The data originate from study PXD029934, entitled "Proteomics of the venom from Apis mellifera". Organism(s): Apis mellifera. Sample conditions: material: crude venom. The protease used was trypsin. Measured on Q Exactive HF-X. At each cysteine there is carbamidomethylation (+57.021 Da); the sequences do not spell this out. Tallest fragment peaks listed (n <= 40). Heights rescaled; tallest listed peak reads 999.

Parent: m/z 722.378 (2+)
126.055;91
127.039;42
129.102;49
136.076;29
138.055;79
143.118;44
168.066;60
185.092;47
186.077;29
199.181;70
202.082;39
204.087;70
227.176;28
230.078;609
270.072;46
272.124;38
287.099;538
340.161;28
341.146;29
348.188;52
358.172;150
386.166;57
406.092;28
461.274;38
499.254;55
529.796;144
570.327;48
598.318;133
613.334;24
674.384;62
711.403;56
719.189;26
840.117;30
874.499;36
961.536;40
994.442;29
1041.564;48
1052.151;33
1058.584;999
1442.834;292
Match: NDGVPSSLNVISNK
Certainty: 99%
Modifications: none
Theoretical neutral mass: 1442.7365 Da
Matched intensity: 74%
Bond coverage: 8 of 13
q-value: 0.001
Protein's organism: Apis mellifera
Residues the ladder does not order: N1-D2, S7-L8, N9-V10, S12-K14
Fragment ions:
- 1058.584: y10
- 230.078: b2
- 287.099: b3
- 358.172: a4
- 529.796: y10^2+
- 598.318: internal-PSSLNV
- 674.384: y6
- 386.166: b4
- 499.254: internal-PSSLN
- 348.188: y3
- 129.102: y1-18
- 570.327: y11-18^2+
- 1041.564: y10-17
- 185.092: internal-PS
- 270.072: b3-17
- 961.536: y9
- 202.082: a2
- 461.274: y4
- 272.124: internal-DGV
- 874.499: y8